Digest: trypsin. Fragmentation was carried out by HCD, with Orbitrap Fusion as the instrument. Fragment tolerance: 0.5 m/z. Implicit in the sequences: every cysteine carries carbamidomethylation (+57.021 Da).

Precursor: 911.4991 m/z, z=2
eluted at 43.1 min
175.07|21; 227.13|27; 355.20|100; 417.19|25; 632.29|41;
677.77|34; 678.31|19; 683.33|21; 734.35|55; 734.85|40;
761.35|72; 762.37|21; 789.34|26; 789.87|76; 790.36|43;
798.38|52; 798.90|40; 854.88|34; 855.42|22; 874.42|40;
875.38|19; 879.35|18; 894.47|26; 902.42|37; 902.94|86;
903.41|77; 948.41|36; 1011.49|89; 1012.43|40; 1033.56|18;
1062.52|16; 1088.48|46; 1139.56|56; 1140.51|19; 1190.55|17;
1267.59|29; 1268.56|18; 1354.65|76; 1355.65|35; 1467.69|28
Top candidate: LLQISQQHIESQLER
Confidence in the match: confident
Formula: C78H132N24O26
Monoisotopic mass: 1820.9745 Da
Matched intensity: 76%
Backbone bonds with an ion: 12 of 14
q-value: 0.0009
Residues whose order the peaks leave open: S11-Q12, L13-E14
Annotation:
175.07|21 y1; 227.13|27 b2; 355.20|100 b3; 417.19|25 y3; 632.29|41 y5;
677.77|34 y11++; 678.31|19 unassigned; 683.33|21 b6; 734.35|55 y12++; 734.85|40 unassigned;
761.35|72 y6; 762.37|21 y6 isotope; 789.34|26 y13-H2O++; 789.87|76 unassigned; 790.36|43 unassigned;
798.38|52 y13++; 798.90|40 unassigned; 854.88|34 y14++; 855.42|22 unassigned; 874.42|40 y7;
875.38|19 y7 isotope; 879.35|18 unassigned; 894.47|26 unassigned; 902.42|37 unassigned; 902.94|86 precursor-H2O++;
903.41|77 precursor-NH3++; 948.41|36 b8; 1011.49|89 y8; 1012.43|40 y8 isotope; 1033.56|18 a9;
1062.52|16 unassigned; 1088.48|46 unassigned; 1139.56|56 y9; 1140.51|19 y9 isotope; 1190.55|17 b10;
1267.59|29 y10; 1268.56|18 y10 isotope; 1354.65|76 y11; 1355.65|35 y11 isotope; 1467.69|28 y12